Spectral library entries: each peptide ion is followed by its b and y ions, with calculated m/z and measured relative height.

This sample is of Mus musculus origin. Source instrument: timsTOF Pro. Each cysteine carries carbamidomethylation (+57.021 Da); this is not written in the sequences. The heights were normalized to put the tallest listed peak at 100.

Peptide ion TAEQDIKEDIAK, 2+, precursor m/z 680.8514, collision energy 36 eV
302.135 72 (b3)
331.234 42 (y3)
430.193 67 (b4)
446.261 58 (y4)
545.220 100 (b5)
575.304 26 (y5)
658.304 55 (b6)
703.398 88 (y6)
816.483 53 (y7)
931.509 51 (y8)
1030.469 82 (b9)
1059.568 67 (y9)

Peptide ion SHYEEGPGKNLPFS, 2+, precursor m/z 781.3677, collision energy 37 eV
350.171 66 (y3)
388.162 12 (b3)
463.255 65 (y4)
517.204 12 (b4)
646.247 100 (b5)
703.268 69 (b6)
705.393 58 (y6)
859.467 31 (y8)
916.489 40 (y9)
1045.531 58 (y10)
1099.480 49 (b10)

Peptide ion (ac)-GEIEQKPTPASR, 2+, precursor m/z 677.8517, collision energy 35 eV
342.166 70 (b3)
430.241 76 (y4)
471.209 50 (b4)
599.267 74 (b5)
628.341 100 (y6)
756.436 46 (y7)
884.495 78 (y8)
1013.537 94 (y9)
1022.515 41 (b9)

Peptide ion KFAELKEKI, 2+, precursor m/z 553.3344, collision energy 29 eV
389.239 92 (y3)
476.250 79 (b4)
517.334 72 (y4)
589.334 47 (b5)
630.419 100 (y5)
717.429 21 (b6)
759.461 83 (y6)
830.498 94 (y7)
846.472 60 (b7)
977.567 40 (y8)

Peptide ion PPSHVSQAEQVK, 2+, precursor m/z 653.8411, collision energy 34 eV
374.240 49 (y3)
605.304 100 (b6)
702.378 23 (y6)
789.410 53 (y7)
888.479 12 (y8)
933.442 65 (b9)
1061.501 55 (b10)

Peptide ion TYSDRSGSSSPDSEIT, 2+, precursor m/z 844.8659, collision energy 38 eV
352.150 47 (b3)
449.224 74 (y4)
467.177 100 (b4)
623.278 49 (b5)
661.304 27 (y6)
710.310 52 (b6)
748.336 56 (y7)
767.332 68 (b7)
835.368 22 (y8)
854.364 74 (b8)
922.400 57 (y9)
941.396 44 (b9)
1028.428 79 (b10)
1066.453 26 (y11)